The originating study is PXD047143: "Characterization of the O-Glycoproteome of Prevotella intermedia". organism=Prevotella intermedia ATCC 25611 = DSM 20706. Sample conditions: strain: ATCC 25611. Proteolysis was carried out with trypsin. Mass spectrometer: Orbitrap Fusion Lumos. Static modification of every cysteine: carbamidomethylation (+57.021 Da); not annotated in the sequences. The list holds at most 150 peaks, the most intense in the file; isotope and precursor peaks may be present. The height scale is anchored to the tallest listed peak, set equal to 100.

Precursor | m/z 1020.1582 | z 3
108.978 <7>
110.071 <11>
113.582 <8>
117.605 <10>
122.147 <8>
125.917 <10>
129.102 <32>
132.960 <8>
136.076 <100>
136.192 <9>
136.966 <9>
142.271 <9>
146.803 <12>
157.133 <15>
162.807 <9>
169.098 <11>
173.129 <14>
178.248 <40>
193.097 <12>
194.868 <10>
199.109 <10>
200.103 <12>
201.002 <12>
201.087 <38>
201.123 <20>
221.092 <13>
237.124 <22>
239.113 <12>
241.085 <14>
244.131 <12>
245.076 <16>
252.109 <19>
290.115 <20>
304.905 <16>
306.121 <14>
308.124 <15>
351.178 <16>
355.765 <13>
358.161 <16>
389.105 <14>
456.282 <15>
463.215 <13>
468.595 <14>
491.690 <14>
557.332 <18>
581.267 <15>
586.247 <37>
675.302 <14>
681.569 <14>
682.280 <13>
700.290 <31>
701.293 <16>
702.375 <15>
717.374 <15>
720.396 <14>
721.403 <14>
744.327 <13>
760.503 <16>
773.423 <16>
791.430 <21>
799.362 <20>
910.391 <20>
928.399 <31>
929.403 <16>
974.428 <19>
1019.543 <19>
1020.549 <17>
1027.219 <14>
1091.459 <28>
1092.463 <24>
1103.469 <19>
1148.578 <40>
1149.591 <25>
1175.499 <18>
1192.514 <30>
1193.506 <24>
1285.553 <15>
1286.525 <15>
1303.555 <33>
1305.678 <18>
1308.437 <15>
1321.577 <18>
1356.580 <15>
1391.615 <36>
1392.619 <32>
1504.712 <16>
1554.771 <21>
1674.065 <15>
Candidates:
#1 VDKLTYALDEVGYSIAQTYEVNHTEEA | very high
Share of listed intensity explained: 58%
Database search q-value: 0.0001
Neutral mass: 3057.453 Da
Residues whose order the peaks leave open: V1-L4, L8-E10, V11-S14, A16-Q17, H23-A27
Assignments: 110.071 immonium H, 136.076 immonium Y, 173.129 internal SI-28, 193.097 internal GY-28, 200.103 internal AQ, 201.087 y2-18, 201.123 internal SI, 221.092 internal GY, 239.113 internal HT, 244.131 internal DK, 245.076 internal DE, 252.109 internal NH, 290.115 internal GYS-18, 308.124 internal GYS, 351.178 internal VNH, 358.161 internal LDE, 456.282 b4, 557.332 b5, 586.247 y5, 682.280 y6-18, 700.290 y6, 701.293 y6 isotope, 702.375 b6-18, 720.396 b6, 744.327 y13-17^2, 773.423 b7-18, 791.430 b7, 799.362 y7, 910.391 y8-18, 928.399 y8, 929.403 y8 isotope, 1091.459 y9, 1092.463 y9 isotope, 1148.578 b10, 1149.591 b10 isotope, 1175.499 y10-17, 1192.514 y10, 1303.555 y11-17, 1391.615 y12, 1392.619 y12 isotope, 1504.712 y13, 1554.771 b14